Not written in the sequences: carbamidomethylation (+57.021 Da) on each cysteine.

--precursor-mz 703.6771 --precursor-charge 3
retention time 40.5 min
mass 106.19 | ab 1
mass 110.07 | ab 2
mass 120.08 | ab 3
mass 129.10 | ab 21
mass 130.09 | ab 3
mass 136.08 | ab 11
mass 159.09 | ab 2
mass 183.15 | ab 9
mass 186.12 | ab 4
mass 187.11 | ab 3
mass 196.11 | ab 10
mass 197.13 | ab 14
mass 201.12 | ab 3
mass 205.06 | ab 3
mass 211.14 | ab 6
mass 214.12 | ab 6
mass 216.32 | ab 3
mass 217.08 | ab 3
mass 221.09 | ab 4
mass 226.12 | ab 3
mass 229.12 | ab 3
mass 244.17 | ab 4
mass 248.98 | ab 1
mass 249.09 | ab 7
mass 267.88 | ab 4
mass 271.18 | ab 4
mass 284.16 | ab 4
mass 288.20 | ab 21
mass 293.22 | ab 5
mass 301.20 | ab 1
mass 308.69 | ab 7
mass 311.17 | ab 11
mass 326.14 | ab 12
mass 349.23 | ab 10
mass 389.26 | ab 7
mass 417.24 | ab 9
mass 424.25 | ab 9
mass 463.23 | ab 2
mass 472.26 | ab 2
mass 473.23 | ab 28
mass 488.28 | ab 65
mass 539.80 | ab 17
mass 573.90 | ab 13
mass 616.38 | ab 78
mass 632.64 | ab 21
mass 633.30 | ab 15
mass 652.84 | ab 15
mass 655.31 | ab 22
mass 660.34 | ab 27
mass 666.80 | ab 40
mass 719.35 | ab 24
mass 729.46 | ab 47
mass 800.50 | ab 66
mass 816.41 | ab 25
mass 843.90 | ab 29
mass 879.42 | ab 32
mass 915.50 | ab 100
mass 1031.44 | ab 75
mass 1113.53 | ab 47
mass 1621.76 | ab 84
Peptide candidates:
  [+27.9949]-GKPIM[+15.9949]TDEDYDALKAELR (0.90)
Calculated monoisotopic mass: 2108.0096 Da
Precursor mass error: -0.1 ppm
Matched intensity: 55%
Cleavages seen: 11 of 17
Protein match: Uncharacterized protein (CHLRE_07g340200v5, A8ITK6)
Protein's organism: Chlamydomonas reinhardtii
Fragment matches: 136.08 = Y immonium | 183.15 = PI-CO internal | 186.12 = a2+ | 196.11 = b2-H2O+ | 211.14 = PI internal | 214.12 = b2+ | 217.08 = TD internal | 271.18 = y2-NH3+ | 288.20 = y2+ | 308.69 = y5++ | 311.17 = b3+ | 417.24 = y3+ | 424.25 = b4+ | 488.28 = y4+ | 539.80 = y9++ | 616.38 = y5+ | 632.64 = y16+++ | 655.31 = b6-NH3+ | 719.35 = y12++ | 729.46 = y6+ | 800.50 = y7+ | 1031.44 = b9+ | 1621.76 = b14+

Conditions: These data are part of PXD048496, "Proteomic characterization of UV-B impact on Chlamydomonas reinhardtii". Species sampled: Chlamydomonas reinhardtii. The sample: material: cells, membrane-enriched pellet; treatment: UV-B; time: 16 h; medium: High Salt Medium. Protease for the digest: trypsin. Recorded on Q Exactive HF.